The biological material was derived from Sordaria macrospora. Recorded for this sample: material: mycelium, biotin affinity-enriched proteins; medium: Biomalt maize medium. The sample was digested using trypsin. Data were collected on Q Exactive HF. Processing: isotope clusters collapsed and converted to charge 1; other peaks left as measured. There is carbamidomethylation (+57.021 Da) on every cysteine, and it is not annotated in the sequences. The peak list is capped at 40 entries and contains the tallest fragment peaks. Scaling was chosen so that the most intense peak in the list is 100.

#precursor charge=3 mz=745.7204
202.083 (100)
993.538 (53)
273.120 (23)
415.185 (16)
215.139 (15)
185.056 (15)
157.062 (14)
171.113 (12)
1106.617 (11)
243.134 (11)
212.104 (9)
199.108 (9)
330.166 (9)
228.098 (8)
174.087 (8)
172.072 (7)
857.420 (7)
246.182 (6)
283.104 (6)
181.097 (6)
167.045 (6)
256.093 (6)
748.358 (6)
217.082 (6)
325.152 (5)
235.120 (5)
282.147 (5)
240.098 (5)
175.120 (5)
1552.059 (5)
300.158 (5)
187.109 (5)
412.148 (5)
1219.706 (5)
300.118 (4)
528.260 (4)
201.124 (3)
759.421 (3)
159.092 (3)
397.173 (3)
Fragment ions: y2 at 246.182, y7 at 759.421, y9 at 993.538, y10 at 1106.617, y11 at 1219.706, b2 at 202.083, b3 at 273.120, b2-NH3 at 185.056, b3-NH3 at 256.093, a2 at 174.087, AV internal at 171.113, PT-H2O internal at 181.097, PT internal at 199.108, LS internal at 201.124, EI-CO internal at 215.139, TD internal at 217.082, PH internal at 235.120, EI internal at 243.134, PTT-H2O internal at 282.147, PTT internal at 300.158, TDL internal at 330.166, PTTD internal at 415.185
Top candidate: SNAPTTDLSEILPHEIEAAVK, 0.90
Modifications: none | Precursor error: -1.6 ppm | Bonds covered: 7 of 20 | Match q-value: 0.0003 | Taxon: Sordaria macrospora | Stretches of unproven order: S1-N2, P4-E10, P13-H14, E15-A19, V20-K21